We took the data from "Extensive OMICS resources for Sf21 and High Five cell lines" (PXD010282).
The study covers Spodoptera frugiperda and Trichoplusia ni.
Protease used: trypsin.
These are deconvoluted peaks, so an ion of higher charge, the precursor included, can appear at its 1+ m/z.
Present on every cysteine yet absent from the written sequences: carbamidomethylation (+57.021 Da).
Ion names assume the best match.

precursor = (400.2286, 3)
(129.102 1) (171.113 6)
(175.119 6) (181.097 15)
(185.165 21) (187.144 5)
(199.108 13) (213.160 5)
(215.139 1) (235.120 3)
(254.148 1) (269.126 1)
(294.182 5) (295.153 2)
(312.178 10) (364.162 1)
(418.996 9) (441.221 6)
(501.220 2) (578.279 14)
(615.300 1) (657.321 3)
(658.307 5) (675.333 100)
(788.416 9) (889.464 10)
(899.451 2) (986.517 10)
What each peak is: 175.119 [y1], 312.178 [y2], 441.221 [y3], 578.279 [y4], 675.333 [y5], 788.416 [y6], 889.464 [y7], 986.517 [y8], 213.160 [b2], 295.153 [y2-NH3], 657.321 [y5-H2O], 658.307 [y5-NH3], 185.165 [a2], 171.113 [PT-CO internal], 181.097 [PT-H2O internal], 187.144 [TI-CO internal], 199.108 [PT internal], 215.139 [TI internal], 235.120 [PH internal], 364.162 [PHE internal], 501.220 [PHEH internal]
Leading candidate: VLPTIPHEHR
Confidence in the match: 99%
Close rivals: -
Molecular formula: C54H87N17O14; Calculated mass: 1197.6618 Da; Precursor mass error: +1.8 ppm; Share of listed intensity explained: 92%; Bonds covered: 8 of 9; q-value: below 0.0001; From protein: Coatomer subunit beta' (LOC113504086, A0A7E5WNS7); Organism: Trichoplusia ni; Neutral mass: 1197.664 Da